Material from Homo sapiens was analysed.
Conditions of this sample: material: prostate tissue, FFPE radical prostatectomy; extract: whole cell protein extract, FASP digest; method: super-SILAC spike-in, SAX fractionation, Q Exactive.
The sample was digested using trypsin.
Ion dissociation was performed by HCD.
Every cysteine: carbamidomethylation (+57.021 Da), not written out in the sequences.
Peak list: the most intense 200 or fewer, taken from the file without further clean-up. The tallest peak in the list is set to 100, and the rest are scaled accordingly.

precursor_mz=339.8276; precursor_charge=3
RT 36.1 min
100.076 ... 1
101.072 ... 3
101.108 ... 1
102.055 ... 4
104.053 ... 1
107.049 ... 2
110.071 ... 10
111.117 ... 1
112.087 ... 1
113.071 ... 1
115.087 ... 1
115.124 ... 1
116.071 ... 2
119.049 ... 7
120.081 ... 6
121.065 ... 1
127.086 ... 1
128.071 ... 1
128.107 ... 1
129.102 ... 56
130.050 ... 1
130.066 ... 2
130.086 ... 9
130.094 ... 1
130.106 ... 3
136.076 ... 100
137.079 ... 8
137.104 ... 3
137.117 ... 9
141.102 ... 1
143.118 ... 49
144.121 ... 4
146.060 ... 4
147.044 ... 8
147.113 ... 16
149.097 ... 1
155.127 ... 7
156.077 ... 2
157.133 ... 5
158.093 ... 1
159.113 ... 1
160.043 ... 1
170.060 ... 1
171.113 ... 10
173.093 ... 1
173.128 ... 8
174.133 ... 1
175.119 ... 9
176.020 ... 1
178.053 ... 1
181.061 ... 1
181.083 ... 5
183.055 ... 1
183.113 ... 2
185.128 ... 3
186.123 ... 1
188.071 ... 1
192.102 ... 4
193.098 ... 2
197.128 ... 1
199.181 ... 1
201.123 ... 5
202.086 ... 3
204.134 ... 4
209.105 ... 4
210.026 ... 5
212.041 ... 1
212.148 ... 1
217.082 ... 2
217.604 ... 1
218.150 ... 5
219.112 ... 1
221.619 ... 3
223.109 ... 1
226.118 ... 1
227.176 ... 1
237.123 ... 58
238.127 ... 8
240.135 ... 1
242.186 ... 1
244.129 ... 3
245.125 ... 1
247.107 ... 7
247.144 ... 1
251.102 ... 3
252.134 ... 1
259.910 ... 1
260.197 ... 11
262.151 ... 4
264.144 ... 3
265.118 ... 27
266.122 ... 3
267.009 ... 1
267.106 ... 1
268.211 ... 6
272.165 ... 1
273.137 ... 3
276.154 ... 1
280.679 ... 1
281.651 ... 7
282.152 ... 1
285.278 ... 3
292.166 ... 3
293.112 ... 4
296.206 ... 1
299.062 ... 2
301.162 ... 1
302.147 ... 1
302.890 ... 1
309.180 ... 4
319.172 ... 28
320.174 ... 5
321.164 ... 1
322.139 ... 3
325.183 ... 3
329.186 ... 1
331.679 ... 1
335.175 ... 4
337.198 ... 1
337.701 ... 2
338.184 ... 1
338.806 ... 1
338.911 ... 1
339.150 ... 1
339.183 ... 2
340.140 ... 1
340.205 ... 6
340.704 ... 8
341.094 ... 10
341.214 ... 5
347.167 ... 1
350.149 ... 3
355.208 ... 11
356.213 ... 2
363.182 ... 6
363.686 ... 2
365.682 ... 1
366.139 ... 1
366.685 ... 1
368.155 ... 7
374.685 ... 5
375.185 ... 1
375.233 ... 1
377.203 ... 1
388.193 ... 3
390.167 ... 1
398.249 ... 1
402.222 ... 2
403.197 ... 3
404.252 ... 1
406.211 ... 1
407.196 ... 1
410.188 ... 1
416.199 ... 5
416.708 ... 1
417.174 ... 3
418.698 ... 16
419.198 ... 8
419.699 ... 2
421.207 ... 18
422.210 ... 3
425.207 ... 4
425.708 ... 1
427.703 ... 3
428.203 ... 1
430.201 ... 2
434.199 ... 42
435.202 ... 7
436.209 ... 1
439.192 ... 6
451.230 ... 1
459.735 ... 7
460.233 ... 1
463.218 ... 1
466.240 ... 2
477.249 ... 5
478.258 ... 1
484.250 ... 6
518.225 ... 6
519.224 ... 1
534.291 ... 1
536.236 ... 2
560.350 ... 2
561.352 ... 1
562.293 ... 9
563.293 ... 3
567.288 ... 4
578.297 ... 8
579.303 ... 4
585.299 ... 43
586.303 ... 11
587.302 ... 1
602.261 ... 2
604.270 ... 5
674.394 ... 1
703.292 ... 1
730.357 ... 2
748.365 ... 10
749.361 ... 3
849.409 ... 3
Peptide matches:
* YEYKDGSR (0.99)
Elemental formula: C44H64N12O16
Calculated mass: 1016.4563 Da
Intensity explained: 34%
Cleavages seen: 7 of 7
Source protein: Proteasome inhibitor PI31 subunit (PSMF1, Q92530)
Protein's organism: Homo sapiens
Order taken from the database: none
Explained peaks:
ion	m/z
immonium K	101.108
immonium E	102.055
immonium R-NH3	112.087
immonium Y	136.076
immonium Y isotope	137.079
y1-NH3	158.093
y1	175.119
y4²⁺	217.604
y2-NH3	245.125
y2	262.151
a2	265.118
a2 isotope	266.122
y5-NH3²⁺	273.137
y5²⁺	281.651
y5²⁺ isotope	282.152
b2	293.112
y3-H2O	301.162
y3-NH3	302.147
y3	319.172
y3 isotope	320.174
b5²⁺	350.149
y6²⁺	363.182
y6²⁺ isotope	363.686
internal-EYK-H2O	403.197
y4-NH3	417.174
y7-H2O²⁺	418.698
y7-H2O²⁺ isotope	419.198
y7-H2O²⁺ 2nd isotope	419.699
internal-EYK	421.207
internal-EYK isotope	422.210
y7²⁺	427.703
y7²⁺ isotope	428.203
y4	434.199
y4 isotope	435.202
y4 2nd isotope	436.209
internal-EYKD	536.236
y5	562.293
y5 isotope	563.293